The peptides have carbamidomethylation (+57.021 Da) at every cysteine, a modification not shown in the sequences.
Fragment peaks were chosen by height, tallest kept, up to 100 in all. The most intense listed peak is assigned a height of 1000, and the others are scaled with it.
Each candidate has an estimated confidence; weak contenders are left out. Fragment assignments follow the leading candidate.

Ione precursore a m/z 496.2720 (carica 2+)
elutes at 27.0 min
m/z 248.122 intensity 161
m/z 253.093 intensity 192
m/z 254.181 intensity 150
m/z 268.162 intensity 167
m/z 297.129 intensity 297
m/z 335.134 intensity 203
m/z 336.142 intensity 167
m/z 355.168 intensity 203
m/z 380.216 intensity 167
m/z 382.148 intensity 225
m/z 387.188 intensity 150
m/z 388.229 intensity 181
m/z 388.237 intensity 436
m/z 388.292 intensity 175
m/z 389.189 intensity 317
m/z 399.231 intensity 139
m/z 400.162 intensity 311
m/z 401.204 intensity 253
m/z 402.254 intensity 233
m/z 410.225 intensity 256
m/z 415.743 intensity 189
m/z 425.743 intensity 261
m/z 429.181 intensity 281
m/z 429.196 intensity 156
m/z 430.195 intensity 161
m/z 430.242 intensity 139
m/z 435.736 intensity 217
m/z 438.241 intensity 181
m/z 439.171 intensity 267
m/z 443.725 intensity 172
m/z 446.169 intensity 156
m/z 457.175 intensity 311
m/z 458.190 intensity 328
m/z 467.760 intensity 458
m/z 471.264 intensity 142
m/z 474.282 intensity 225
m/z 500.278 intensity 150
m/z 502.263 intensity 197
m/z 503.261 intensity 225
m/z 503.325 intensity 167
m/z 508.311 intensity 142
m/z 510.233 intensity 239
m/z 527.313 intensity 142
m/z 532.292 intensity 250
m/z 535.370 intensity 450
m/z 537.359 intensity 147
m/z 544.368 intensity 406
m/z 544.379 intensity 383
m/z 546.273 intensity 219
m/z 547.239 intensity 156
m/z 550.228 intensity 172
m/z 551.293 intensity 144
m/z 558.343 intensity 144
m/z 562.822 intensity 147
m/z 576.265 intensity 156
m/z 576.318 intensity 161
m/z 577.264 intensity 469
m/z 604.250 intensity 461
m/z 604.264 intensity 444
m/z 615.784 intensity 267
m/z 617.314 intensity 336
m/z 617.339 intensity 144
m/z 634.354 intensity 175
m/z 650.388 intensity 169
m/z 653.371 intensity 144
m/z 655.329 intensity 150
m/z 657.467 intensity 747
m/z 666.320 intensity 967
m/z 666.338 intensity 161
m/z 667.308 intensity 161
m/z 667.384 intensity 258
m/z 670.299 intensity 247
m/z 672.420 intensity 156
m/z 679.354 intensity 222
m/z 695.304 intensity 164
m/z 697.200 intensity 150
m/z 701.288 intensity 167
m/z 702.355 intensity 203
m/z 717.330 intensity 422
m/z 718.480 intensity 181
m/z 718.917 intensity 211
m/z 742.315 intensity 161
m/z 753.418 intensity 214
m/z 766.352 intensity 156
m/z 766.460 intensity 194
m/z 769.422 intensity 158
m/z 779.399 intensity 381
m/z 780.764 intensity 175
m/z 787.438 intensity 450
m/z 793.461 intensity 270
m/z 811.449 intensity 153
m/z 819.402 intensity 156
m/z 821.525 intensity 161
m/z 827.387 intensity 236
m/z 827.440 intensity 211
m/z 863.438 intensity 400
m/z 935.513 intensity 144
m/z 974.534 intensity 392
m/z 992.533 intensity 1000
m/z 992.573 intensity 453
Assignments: 388.292 y3 +LKK, 535.370 y4 +F, 672.420 y5 +H, 787.438 y6 +N(deam), 467.760 y7^2+ +F, 457.175 b4, 604.250 b5 +F, 717.330 b6 +L, 439.171 b4-18
Hits:
#1 GFN(deam)HFLKK - 80%
#2 another sequence or form - 20%
Measured neutral mass: 990.529 Da

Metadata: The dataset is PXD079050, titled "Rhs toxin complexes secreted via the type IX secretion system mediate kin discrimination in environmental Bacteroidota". The sample was taken from Chryseobacterium nematophagum. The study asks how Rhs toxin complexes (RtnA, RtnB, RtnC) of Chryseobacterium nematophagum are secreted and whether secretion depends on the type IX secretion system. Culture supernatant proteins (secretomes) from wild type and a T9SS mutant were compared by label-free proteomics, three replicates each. The sample: material: culture supernatant (secreted proteins); genotype: wild type; time: overnight culture; extract: TCA precipitation. The proteins had been digested by trypsin. Acquired on timsTOF HT.